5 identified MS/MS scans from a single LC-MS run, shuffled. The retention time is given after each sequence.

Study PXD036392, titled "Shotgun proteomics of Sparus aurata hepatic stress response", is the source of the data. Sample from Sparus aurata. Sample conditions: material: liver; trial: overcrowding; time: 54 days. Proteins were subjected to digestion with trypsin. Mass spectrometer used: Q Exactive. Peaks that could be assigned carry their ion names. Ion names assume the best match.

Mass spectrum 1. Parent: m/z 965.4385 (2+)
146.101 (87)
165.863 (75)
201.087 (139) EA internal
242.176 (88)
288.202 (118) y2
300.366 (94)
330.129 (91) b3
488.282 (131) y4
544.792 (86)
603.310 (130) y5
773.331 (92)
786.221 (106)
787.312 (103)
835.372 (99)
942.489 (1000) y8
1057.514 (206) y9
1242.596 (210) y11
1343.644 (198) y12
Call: EEAEQTNADPLEDAEIR
Estimated probability: 99%
Retention time: 73.1 min

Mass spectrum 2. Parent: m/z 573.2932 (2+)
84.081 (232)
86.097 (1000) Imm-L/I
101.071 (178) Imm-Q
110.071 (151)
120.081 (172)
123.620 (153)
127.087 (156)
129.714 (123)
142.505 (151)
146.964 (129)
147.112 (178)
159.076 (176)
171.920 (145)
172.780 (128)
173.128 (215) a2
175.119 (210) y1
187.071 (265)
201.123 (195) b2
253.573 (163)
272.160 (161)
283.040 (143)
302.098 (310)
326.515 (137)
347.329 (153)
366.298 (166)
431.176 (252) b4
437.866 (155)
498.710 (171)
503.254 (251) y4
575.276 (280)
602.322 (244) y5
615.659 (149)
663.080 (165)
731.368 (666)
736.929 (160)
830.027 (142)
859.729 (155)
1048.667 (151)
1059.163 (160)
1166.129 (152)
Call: LSDDIVAEQR
Estimated probability: 99%
Retention time: 41.1 min

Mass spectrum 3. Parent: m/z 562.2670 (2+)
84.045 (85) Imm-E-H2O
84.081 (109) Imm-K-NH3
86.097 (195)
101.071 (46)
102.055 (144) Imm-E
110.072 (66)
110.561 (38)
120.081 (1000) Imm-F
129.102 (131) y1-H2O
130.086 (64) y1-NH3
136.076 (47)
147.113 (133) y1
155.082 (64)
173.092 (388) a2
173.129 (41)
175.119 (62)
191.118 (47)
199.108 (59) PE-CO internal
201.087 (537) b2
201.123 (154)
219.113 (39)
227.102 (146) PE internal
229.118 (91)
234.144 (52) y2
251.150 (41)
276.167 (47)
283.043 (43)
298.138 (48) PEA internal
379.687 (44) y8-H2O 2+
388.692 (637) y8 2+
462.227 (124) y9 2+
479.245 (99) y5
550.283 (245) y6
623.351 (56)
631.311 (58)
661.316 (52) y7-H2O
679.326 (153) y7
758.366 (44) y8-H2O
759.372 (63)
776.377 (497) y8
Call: AEFPEAGSTSK
Estimated probability: 99%
Retention time: 28.8 min

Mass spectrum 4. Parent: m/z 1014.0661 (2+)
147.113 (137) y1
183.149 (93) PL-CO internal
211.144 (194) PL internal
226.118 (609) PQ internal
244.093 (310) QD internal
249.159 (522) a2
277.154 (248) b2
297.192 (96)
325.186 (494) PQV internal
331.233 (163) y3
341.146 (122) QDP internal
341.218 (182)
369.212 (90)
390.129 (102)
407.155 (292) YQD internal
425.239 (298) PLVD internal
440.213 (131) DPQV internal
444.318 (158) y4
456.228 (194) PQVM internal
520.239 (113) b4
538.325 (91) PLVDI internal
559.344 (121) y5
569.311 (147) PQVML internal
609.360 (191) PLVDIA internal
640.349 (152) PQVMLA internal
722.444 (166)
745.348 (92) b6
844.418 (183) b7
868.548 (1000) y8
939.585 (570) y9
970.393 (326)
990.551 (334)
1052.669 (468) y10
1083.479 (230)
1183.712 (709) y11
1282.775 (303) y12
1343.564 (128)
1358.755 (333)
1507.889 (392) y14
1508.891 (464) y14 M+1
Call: IYQDPQVMLAPLVDIALK
Estimated probability: 99%
Further peaks fit a co-eluting peptide: HLEGMSDEAIMELNLPTGIPILYELDK/3 at m/z 1014.51, with b9 970.393, y8 990.551, b10 1083.479, b12 1343.564, y12 1358.755
Retention time: 146.9 min

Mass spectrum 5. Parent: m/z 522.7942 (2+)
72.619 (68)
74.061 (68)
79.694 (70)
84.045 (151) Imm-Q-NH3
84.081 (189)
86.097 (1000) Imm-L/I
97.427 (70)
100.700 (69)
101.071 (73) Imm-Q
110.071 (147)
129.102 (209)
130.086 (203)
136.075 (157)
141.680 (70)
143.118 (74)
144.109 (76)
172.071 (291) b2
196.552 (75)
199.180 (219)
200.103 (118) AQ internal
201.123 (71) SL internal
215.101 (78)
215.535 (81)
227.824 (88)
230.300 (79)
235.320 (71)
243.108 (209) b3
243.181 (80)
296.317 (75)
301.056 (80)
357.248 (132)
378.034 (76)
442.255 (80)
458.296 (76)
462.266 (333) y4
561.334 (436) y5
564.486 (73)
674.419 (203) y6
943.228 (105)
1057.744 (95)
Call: GNAQIVSLSR
Estimated probability: 99%
Retention time: 41.9 min